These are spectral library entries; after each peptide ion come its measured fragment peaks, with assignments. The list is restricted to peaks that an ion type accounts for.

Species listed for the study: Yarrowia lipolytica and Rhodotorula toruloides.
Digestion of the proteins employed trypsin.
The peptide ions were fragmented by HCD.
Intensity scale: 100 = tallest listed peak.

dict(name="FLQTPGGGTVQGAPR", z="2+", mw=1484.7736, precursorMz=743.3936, mz_array=[120.080, 202.118, 212.102, 230.113, 233.164, 242.149, 255.145, 261.159, 272.171, 389.218, 400.230, 462.273, 472.255, 490.266, 498.765, 528.290, 540.281, 549.289, 604.313, 613.321, 627.355, 728.405, 734.388, 734.876, 785.426, 842.449, 899.471, 979.497, 996.523, 1097.570, 1208.597, 1225.628], intensity_array=[4, 2, 5, 7, 11, 2, 1, 7, 4, 11, 4, 1, 4, 9, 20, 3, 1, 5, 7, 1, 1, 1, 8, 1, 2, 4, 8, 2, 100, 22, 2, 5], label=["F immonium", "int. QT-CO", "int. PGG", "int. QT", "a2", "int. LQ", "y2-NH3", "b2", "y2", "b3", "y4", "a4", "b4-H2O", "b4", "y11++", "y5", "y12-H2O++", "y12++", "y13-H2O++", "y13++", "y6", "y7", "p-H2O++", "p-NH3++", "y8", "y9", "y10", "y11-NH3", "y11", "y12", "y13-NH3", "y13"])
Reliability: 99%

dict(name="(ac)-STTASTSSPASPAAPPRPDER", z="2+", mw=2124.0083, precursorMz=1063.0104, mz_array=[175.118, 256.129, 304.161, 314.135, 332.145, 385.172, 403.184, 490.214, 495.256, 516.243, 553.292, 573.252, 596.808, 660.282, 680.854, 724.370, 747.316, 767.889, 818.410, 849.420, 861.927, 866.445, 897.444, 937.499, 947.958, 998.506, 1054.005, 1088.547, 1105.573, 1175.577, 1343.676, 1360.693, 1430.694, 1609.789, 1821.854], intensity_array=[13, 3, 100, 6, 3, 9, 6, 4, 2, 5, 5, 7, 3, 4, 8, 5, 6, 5, 4, 15, 4, 10, 3, 2, 2, 2, 53, 8, 5, 2, 7, 4, 2, 3, 66], label=["y1", "int. SPA", "y2", "b3-H2O", "b3", "b4-H2O", "b4", "b5", "int. PASPAA", "y4", "y10++", "b6-H2O", "y11++", "b7-H2O", "y13++", "y14++", "b8-H2O", "y15++", "y16++", "y7-NH3", "y17++", "y7", "y18++", "y8", "y19++", "y20++", "p-H2O++", "y10-NH3", "y10", "y11-NH3", "y13-NH3", "y13", "y14-NH3", "b17", "b19"])
Reliability: 99%

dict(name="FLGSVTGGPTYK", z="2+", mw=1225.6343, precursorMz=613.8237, mz_array=[120.080, 129.101, 130.085, 136.075, 147.112, 233.164, 261.159, 310.175, 318.181, 387.201, 504.276, 508.279, 565.299, 622.318, 705.353, 723.366, 822.435, 909.464, 948.467, 966.488, 1079.568], intensity_array=[37, 2, 3, 3, 3, 61, 20, 3, 5, 4, 2, 5, 5, 15, 2, 39, 14, 11, 5, 100, 7], label=["F immonium", "y1-H2O", "y1-NH3", "Y immonium", "y1", "a2", "b2", "y2", "b3", "b4-H2O", "b5", "y4", "y5", "y6", "y7-H2O", "y7", "y8", "y9", "y10-H2O", "y10", "y11"])
Reliability: 99%